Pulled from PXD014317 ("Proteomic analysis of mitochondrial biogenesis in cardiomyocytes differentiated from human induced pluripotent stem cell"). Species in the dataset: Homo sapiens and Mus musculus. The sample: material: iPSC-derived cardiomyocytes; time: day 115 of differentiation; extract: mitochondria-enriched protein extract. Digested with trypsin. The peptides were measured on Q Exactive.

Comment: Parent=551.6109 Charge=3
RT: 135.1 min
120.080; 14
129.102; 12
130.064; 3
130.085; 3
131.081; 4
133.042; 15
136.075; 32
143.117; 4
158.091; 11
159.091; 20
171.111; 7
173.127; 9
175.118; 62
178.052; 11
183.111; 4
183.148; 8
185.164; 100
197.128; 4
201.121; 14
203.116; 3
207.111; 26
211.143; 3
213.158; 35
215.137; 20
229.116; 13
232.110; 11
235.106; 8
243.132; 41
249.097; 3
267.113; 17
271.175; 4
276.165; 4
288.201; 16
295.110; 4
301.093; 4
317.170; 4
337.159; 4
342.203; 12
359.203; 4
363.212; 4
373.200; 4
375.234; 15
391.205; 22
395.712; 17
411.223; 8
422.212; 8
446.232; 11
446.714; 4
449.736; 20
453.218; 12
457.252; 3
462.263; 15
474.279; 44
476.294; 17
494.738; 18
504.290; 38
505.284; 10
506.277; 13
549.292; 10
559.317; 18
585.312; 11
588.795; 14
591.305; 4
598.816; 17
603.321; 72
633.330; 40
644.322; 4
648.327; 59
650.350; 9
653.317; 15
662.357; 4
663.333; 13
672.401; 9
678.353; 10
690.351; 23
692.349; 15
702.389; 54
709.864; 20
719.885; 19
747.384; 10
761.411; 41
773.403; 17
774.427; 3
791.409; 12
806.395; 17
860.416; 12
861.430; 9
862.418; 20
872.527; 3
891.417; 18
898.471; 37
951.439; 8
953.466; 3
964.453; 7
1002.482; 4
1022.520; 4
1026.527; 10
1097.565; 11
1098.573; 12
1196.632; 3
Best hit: RAYLEGTC(cam)VEWLR
Confidence: confident
PTMs: carbamidomethylation on C8
Calculated mass: 1651.8141 Da
Mass error: -1.9 ppm
Explained intensity: 34%
Cleavages seen: 10 of 12
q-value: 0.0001
Marked peaks: imm. C(cam) 133.042 | imm. Y 136.075 | y1-NH3 158.091 | imm. W 159.091 | y1 175.118 | y2-NH3 271.175 | y2 288.201 | b5^2 317.170 | a3 363.212 | b3-H2O 373.200 | b3 391.205 | y3-NH3 457.252 | y3 474.279 | a4 476.294 | b4 504.290 | y4-H2O 585.312 | y4 603.321 | b5 633.330 | a6 662.357 | b6 690.351 | y5 702.389 | y6 862.418 | y8-H2O 1002.482
Probably mixed in: LVLEVAQHLGESTVR (3+), giving b2 213.158 | y3 375.234 | y4 462.263 | y5 591.305 | y6 648.327 | y7 761.411 | y8 898.471 | y9 1026.527 | y10 1097.565 | y11 1196.632